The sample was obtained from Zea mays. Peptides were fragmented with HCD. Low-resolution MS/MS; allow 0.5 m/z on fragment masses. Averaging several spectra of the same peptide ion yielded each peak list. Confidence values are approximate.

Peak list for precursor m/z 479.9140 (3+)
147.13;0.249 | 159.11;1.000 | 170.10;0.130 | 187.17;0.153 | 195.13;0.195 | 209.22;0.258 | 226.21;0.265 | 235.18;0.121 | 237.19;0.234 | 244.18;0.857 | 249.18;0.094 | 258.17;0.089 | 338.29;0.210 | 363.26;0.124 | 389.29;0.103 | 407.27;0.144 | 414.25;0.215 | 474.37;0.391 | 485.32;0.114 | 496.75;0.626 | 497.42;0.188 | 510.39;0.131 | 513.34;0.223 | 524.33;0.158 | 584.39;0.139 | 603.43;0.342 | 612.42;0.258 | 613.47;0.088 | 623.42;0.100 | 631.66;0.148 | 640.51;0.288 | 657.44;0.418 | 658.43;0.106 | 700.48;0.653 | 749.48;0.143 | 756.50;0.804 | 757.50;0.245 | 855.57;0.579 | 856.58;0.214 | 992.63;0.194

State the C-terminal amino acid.
Lysine, written K.

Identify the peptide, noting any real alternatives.
SAWTHVVFEHPK
Assignment confidence: confident, 99%
Also possible: none

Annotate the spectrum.
147.13 is y1; 226.21 is y2-18; 244.18 is y2; 363.26 is y3-18; 474.37 is parent-18^3; 496.75 is y8^2; 510.39 is y4; 640.51 is y10^2; 657.44 is y5; 658.43 is y5 13C; 756.50 is y6; 757.50 is y6 13C; 855.57 is y7; 856.58 is y7 13C; 992.63 is y8

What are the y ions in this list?
y1, y2, y4, y5, y6, y7, y8 and y10.

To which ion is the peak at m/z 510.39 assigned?
Identity of m/z 510.39: y4 - the last 4 residues (EHPK), charge 1+.